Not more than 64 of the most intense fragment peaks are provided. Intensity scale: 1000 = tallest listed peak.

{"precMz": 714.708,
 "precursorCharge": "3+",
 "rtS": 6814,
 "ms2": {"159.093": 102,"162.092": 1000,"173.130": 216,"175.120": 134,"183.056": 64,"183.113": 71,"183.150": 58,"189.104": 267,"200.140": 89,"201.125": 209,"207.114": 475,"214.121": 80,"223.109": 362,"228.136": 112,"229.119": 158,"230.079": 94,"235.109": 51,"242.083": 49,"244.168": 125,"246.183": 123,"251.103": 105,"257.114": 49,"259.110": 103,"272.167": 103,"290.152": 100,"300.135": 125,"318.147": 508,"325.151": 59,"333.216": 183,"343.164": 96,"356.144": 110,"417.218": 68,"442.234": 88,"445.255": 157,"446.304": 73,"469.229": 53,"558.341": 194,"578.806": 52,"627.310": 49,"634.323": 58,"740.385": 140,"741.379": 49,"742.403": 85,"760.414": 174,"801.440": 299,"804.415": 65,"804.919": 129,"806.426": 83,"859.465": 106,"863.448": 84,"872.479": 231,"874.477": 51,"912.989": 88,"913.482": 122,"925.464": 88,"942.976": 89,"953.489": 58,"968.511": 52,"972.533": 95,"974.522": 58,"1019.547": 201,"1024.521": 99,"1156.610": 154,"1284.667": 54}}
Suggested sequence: (+42.01)-FQVNLDVQHFAPEEISVK (0.80); or something unlisted (0.20)
Observed mass: 2141.102 Da
Ion assignments:
y2: 246.183
y3: 333.216
y4: 446.304
y7: 801.440
y8: 872.479
y9: 1019.547
y10: 1156.610
y10^2: 578.806
y11: 1284.667
y14^2: 806.426
y15^2: 863.448
y16^2: 912.989
b2: 318.147
b3: 417.218
y11-NH3^2: 634.323
y13-NH3^2: 741.379
b2-H2O: 300.135
a1: 162.092
a2: 290.152
int IS-CO: 173.130
int IS-H2O: 183.113
int QV-CO: 200.140
int IS: 201.125
int VN: 214.121
int QV: 228.136
int LD: 229.119
int NLD: 343.164
int VNLD: 442.234
int PEEI: 469.229
y16^2 iso1: 913.482

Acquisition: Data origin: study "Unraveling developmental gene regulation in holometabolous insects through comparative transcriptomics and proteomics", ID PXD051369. organism=Bombyx mori. The sample: material: whole animal; time: egg, freshly laid (white); stage: egg. Enzyme used for proteolysis: trypsin. Measured on Orbitrap Exploris 480 (HCD).